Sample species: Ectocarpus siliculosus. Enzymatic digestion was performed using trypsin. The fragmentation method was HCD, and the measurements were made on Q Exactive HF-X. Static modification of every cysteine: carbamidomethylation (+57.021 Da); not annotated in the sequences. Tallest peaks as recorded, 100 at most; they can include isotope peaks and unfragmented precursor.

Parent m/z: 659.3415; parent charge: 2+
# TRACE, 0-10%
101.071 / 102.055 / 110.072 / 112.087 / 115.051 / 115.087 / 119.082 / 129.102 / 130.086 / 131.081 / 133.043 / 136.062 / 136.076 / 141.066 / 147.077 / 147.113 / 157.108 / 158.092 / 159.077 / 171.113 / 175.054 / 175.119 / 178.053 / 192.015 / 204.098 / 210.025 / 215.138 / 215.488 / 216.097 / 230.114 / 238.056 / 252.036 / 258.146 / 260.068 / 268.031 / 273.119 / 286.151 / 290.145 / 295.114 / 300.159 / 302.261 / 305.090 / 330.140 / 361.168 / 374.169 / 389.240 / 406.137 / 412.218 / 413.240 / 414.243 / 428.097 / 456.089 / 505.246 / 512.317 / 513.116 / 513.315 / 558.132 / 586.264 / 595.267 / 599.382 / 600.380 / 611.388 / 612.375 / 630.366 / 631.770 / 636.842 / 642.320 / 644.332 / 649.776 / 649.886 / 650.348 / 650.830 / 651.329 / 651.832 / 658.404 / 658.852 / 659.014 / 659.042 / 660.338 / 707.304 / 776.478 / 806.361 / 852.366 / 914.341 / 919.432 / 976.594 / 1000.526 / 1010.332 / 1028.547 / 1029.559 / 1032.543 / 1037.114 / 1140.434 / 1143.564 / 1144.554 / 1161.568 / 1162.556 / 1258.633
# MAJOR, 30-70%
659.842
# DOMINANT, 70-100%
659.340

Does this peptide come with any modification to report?
No modification to report.

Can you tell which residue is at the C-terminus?
Residue: arginine (R).

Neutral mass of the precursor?
First m/z − 1.00728, then × 2: 1316.668 Da.

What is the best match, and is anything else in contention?
RELIVSNSEDR (prob. 0.99)

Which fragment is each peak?
175.119 (y1 +R), 290.145 (y2 +D), 707.304 (y6), 806.361 (y7 +V), 919.432 (y8 +I), 1032.543 (y9 +L), 1161.568 (y10 +E), 286.151 (b2 +RE), 512.317 (b4 +LI), 611.388 (b5 +V), 1028.547 (b9), 1143.564 (b10 +D), 157.108 (y1-H2O), 158.092 (y1-NH3), 273.119 (y2-NH3), 650.348 (prec-H2O++), 650.830 (prec-NH3++), 659.340 (prec++), 102.055 (E immonium), 112.087 (R-NH3 immonium), 651.329 (prec-NH3++ 13C), 651.832 (prec-NH3++ 13C2), 659.842 (prec++ 13C), 660.338 (prec++ 13C2), 1029.559 (b9 13C)

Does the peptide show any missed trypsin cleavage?
Count: 1. Location: after R1.